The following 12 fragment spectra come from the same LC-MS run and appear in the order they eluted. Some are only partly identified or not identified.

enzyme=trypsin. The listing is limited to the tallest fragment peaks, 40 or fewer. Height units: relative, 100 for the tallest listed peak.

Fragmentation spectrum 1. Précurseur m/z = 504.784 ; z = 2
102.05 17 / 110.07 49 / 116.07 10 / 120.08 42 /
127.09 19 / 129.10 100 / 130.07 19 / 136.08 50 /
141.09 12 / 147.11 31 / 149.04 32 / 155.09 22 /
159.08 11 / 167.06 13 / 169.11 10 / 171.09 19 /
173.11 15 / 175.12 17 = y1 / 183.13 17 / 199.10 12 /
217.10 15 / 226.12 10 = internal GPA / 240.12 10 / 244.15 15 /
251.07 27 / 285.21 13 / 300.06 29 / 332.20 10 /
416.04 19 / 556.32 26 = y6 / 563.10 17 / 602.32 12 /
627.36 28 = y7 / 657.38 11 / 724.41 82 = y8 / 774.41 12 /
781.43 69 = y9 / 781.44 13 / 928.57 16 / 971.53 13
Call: GAVGPAGAVGPR (good, 90%)
Elemental formula: C43H73N15O13
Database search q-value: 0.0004

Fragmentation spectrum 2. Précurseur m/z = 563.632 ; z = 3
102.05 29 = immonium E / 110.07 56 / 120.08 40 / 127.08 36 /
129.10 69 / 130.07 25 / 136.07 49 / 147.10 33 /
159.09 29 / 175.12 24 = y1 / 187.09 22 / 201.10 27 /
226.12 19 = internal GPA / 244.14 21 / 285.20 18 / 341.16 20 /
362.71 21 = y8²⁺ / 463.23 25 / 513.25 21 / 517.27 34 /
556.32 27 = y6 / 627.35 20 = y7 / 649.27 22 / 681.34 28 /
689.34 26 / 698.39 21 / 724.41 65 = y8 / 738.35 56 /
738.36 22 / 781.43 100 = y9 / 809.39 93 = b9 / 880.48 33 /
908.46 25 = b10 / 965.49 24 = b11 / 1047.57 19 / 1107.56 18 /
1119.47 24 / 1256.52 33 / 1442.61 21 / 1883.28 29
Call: RGEPGPAGSVGPAGAVGPR (good, 90%)
Elemental formula: C71H117N25O23
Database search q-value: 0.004

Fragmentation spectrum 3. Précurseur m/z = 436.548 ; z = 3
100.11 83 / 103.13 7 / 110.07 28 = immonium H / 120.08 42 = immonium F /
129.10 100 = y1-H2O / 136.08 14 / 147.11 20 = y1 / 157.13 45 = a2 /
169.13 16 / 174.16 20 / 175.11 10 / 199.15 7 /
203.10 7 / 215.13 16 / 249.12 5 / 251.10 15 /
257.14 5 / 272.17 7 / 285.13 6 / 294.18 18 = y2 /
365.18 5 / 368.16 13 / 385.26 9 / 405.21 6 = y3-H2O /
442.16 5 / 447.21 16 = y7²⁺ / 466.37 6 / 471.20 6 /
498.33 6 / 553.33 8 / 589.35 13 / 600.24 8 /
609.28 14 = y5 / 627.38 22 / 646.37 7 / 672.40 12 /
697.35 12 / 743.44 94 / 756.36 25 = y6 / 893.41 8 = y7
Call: AITEHFADEFK (good, 90%)
Elemental formula: C60H86N14O19

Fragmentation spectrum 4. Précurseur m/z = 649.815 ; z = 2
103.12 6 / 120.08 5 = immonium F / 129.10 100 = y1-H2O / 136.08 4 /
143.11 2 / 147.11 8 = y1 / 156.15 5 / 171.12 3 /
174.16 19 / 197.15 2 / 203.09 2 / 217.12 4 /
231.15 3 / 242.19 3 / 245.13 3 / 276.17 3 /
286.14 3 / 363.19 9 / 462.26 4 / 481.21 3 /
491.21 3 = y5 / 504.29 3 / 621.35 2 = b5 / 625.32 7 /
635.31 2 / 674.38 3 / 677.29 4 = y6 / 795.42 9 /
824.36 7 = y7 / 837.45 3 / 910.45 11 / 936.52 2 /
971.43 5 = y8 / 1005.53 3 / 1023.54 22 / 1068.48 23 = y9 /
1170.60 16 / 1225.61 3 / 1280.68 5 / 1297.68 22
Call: TKPFFWGDGDK isolated at M+1 (firm, 99%)
Elemental formula: C62H84N14O17
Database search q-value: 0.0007

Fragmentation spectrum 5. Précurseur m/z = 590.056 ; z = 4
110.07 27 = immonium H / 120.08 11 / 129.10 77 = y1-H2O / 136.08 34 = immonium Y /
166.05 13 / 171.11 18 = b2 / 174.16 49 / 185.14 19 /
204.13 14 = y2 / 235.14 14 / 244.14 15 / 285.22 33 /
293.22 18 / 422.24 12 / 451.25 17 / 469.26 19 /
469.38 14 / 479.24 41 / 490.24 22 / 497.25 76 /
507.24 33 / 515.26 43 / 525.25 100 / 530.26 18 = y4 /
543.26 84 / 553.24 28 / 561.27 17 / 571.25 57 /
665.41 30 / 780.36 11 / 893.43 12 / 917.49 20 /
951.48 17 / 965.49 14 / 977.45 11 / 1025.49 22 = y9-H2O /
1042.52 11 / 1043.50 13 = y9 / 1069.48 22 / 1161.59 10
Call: VAINNAHTELIHDAVLDYYGK isolated at M+1 (tentative, 60%); other (tentative, 40%)

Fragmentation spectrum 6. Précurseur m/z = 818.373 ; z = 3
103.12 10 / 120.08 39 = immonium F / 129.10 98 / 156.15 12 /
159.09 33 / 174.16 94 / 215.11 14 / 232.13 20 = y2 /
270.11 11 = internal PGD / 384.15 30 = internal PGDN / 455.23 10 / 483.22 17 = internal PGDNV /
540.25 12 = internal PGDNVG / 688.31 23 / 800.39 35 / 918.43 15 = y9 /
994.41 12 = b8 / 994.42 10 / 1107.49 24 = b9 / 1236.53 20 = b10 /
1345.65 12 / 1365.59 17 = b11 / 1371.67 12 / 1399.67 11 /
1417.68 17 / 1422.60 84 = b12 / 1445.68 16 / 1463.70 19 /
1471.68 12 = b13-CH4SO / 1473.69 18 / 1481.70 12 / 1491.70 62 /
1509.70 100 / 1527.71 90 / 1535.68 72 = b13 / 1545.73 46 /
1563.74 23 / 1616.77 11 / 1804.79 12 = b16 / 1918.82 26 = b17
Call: SVEM[Oxidation]HHEQLEEGLPGDNVGFNV (good, 90%)
Elemental formula: C104H157N29O38S
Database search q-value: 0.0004

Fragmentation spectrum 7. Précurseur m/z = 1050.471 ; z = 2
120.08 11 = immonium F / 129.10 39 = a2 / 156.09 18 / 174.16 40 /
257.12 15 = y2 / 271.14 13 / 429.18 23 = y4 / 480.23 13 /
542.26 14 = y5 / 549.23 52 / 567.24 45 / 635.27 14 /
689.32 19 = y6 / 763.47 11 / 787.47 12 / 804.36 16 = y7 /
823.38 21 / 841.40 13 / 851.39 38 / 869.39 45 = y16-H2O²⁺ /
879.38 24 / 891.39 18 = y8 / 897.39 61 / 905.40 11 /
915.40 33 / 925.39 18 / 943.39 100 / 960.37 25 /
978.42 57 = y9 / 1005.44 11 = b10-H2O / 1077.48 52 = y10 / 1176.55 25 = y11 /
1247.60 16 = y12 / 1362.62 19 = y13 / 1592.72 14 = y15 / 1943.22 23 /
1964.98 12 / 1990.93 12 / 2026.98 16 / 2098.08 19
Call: GVMGYTEDAVVSSDFLGDTH (good, 90%)
Elemental formula: C90H134N22O34S
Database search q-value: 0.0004

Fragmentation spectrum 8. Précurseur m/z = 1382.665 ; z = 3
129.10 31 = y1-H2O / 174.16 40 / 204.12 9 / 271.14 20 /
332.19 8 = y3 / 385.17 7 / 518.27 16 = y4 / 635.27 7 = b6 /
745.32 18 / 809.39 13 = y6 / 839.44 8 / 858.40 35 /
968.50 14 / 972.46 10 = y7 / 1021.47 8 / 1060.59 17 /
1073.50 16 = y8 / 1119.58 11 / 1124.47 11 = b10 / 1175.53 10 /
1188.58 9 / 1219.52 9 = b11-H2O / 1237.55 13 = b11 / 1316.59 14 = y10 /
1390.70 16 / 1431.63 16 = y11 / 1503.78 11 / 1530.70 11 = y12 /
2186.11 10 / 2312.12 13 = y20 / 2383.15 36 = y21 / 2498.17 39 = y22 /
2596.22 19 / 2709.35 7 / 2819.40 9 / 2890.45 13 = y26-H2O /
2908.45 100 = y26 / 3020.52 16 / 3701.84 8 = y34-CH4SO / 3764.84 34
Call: TDYPGTENM[Oxidation]VIPTIVN[Deamidated]AGGKEPLTVVDQDTYYQWQGK isolated at M+1 (good, 85%); other (speculative, 15%)
Elemental formula: C184H278N44O63S

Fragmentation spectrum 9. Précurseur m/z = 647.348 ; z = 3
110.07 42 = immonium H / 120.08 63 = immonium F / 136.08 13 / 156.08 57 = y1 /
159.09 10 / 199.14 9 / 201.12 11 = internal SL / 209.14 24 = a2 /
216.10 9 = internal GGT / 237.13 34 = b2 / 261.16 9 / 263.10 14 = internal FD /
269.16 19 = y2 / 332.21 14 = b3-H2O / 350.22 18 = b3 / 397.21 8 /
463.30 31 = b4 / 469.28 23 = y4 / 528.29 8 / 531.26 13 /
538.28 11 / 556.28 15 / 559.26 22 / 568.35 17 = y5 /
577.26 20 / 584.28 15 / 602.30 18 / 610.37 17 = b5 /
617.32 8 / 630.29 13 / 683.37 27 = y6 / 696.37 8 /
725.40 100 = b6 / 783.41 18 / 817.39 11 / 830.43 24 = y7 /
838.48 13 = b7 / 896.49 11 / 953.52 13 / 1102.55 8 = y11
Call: HVLIFDLGGGTFDVSLLH (firm, 99%)
Elemental formula: C91H138N22O25
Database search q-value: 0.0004

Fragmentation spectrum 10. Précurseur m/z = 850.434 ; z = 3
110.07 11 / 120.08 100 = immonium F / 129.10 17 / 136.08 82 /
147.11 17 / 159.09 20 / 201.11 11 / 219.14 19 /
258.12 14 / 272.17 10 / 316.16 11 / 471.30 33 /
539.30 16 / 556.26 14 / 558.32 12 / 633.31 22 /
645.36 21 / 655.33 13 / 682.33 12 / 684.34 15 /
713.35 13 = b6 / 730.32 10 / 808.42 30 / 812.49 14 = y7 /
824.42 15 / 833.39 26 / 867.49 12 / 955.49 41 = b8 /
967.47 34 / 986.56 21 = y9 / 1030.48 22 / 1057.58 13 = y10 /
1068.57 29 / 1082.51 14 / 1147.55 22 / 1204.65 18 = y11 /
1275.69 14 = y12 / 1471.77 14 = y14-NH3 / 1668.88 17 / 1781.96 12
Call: NDQELIELCNVAFASSPQVLVEK isolated at M+3 (good, 85%); other (speculative, 15%)
Elemental formula: C111H180N28O38S
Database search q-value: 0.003

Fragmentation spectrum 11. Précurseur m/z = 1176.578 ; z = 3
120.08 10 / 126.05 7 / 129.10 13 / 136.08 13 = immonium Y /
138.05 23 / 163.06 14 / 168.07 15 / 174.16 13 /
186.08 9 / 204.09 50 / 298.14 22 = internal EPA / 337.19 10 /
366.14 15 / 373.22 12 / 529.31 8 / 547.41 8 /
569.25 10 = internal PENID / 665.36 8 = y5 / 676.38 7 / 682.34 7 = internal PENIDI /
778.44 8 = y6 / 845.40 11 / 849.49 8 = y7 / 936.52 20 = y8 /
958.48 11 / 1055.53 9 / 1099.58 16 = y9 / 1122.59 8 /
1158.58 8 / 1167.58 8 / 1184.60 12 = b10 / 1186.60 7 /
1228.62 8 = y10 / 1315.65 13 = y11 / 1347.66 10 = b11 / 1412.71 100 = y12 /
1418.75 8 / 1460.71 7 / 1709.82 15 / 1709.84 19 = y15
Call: EYPIPENIDIYLLDEPAEPSEYSALEYVVR isolated at M+1 (good, 90%)
Elemental formula: C162H240N34O54
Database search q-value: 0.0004

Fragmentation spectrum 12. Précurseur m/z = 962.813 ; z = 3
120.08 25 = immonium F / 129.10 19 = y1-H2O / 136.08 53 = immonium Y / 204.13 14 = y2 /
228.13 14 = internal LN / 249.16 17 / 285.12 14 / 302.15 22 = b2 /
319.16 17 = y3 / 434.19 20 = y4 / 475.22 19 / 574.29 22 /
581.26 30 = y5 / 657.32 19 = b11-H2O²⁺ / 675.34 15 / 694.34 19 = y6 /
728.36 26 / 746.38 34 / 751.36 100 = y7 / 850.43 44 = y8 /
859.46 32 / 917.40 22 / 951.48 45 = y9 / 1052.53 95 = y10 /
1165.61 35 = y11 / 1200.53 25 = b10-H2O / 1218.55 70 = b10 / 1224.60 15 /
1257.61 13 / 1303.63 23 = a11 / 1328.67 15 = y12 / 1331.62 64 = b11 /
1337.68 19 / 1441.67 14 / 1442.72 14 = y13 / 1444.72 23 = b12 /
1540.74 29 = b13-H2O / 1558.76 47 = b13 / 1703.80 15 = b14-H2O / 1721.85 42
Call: VW[Oxidation]LSFTHDTDILNYLTTVGLFDDGK (fair, 75%); other (speculative, 25%)